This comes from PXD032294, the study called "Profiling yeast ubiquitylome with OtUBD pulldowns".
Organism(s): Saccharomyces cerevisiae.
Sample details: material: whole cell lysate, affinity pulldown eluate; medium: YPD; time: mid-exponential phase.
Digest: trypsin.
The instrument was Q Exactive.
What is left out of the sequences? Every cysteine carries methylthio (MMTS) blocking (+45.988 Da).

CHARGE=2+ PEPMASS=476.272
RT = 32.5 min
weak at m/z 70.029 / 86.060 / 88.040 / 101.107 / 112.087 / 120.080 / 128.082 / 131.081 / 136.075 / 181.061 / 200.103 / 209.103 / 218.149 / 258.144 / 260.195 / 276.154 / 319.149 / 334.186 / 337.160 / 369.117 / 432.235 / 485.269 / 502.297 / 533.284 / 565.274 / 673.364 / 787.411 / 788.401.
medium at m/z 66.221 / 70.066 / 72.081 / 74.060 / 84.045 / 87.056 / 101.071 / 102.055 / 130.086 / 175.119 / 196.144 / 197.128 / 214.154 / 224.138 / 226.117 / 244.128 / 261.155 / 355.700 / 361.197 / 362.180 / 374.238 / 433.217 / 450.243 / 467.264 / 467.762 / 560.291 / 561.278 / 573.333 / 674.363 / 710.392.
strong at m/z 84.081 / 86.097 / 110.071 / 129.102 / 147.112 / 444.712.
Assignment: QLHAQINK
Confidence: 99%
PTMs: none; Monoisotopic mass: 950.5298 Da; Explained intensity: 74%; Bonds covered: 6 of 7; Protein: Guanine nucleotide-binding protein subunit beta (STE4, P18851); Protein positions: 48-55; Order not shown by the fragments: Q1-L2
Explained peaks:
84.045  immonium Q-NH3
84.081  immonium K-NH3
86.097  immonium L/I
87.056  immonium N
101.071  a1
101.107  immonium K
110.071  immonium H
129.102  y1-H2O
130.086  y1-NH3
147.112  y1
200.103  AQ internal
209.103  HA internal
214.154  a2
224.138  b2-H2O
244.128  y2-NH3
261.155  y2
337.160  HAQ internal
355.700  y6 2+
361.197  b3-H2O
362.180  b3-NH3
374.238  y3
432.235  b4-H2O
433.217  b4-NH3
450.243  b4
467.264  p-H2O 2+
467.762  p-H2O 2+ isotope
485.269  y4-NH3
502.297  y4
560.291  b5-H2O
561.278  b5-NH3
573.333  y5
674.363  b6-NH3
710.392  y6
787.411  b7-H2O
788.401  b7-NH3